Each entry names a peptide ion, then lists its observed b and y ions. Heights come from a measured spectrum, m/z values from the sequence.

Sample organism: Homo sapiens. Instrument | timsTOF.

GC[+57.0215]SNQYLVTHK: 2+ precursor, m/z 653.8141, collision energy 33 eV
  284.172 : 0.448 = y2
  385.219 : 0.448 = y3
  419.134 : 0.401 = b4
  484.288 : 0.622 = y4
  597.372 : 1.000 = y5
  760.435 : 0.448 = y6
  823.340 : 0.314 = b7
  888.494 : 0.157 = y7
  1002.537 : 0.326 = y8
  1023.456 : 0.267 = b9
  1089.569 : 0.657 = y9

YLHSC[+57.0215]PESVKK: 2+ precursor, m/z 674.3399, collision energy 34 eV
  275.208 : 0.409 = y2
  277.155 : 0.252 = b2
  414.214 : 0.488 = b3
  501.246 : 0.532 = b4
  590.351 : 0.228 = y5
  661.276 : 0.331 = b5
  687.404 : 0.283 = y6
  847.434 : 0.197 = y7
  887.372 : 0.122 = b7
  934.466 : 1.000 = y8
  974.404 : 0.150 = b8
  1071.525 : 0.437 = y9
  1073.472 : 0.130 = b9
  1201.567 : 0.114 = b10

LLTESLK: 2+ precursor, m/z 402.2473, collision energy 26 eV
  227.175 : 0.633 = b2
  347.229 : 0.801 = y3
  476.271 : 0.469 = y4
  544.298 : 0.449 = b5
  577.319 : 1.000 = y5
  690.403 : 0.898 = y6

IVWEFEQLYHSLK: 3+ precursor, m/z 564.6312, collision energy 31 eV
  647.351 : 1.000 = y5
  740.367 : 0.632 = y11^2
  760.435 : 0.694 = y6
  789.901 : 0.701 = y12^2
  888.494 : 0.681 = y7
  932.451 : 0.306 = b7
  1017.536 : 0.562 = y8
  1164.605 : 0.312 = y9
  1293.647 : 0.326 = y10

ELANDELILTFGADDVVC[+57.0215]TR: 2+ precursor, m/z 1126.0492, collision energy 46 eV
  436.197 : 1.000 = y3
  535.266 : 0.748 = y4
  634.334 : 0.815 = y5
  672.284 : 0.622 = b6
  749.361 : 0.350 = y6
  785.368 : 0.689 = b7
  864.388 : 0.340 = y7
  898.452 : 0.408 = b8
  935.425 : 0.524 = y8
  992.447 : 0.359 = y9
  1011.536 : 0.301 = b9
  1112.583 : 0.641 = b10
  1139.515 : 0.563 = y10
  1240.563 : 0.874 = y11
  1353.647 : 0.379 = y12
  1502.737 : 0.388 = b14
  1579.815 : 0.301 = y14